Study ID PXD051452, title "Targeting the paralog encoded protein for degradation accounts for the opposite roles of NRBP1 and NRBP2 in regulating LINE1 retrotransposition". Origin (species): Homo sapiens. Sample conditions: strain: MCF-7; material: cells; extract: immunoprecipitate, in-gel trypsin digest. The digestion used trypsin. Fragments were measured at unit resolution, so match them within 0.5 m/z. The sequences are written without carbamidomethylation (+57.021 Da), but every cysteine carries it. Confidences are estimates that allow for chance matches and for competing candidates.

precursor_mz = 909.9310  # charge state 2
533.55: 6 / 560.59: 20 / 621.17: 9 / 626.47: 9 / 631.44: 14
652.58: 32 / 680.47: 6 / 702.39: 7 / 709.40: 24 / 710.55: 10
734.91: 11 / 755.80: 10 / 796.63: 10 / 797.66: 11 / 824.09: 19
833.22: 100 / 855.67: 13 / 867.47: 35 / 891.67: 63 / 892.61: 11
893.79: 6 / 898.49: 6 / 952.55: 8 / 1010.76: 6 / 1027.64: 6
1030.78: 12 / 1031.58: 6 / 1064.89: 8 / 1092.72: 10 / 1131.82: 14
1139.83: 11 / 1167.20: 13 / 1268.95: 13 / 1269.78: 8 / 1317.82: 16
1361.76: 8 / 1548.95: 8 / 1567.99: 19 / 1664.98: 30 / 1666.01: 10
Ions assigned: [(533.55, "b6-H2O"), (652.58, "y6"), (680.47, "b7"), (709.40, "y7"), (710.55, "y7 iso1"), (796.63, "y8"), (824.09, "y16-H2O^2"), (833.22, "y16^2"), (867.47, "y9"), (952.55, "b9"), (1010.76, "y10"), (1092.72, "b11-H2O"), (1139.83, "y11"), (1268.95, "y12"), (1269.78, "y12 iso1"), (1361.76, "b14"), (1567.99, "y15"), (1664.98, "y16"), (1666.01, "y16 iso1")]
Best candidate: GPPPTTEEE[+14.0157]ASGPPGEPR, 75%; GPPPTTEE[+14.0157]EASGPPGEPR, 15%
Neutral mass: 1817.847 Da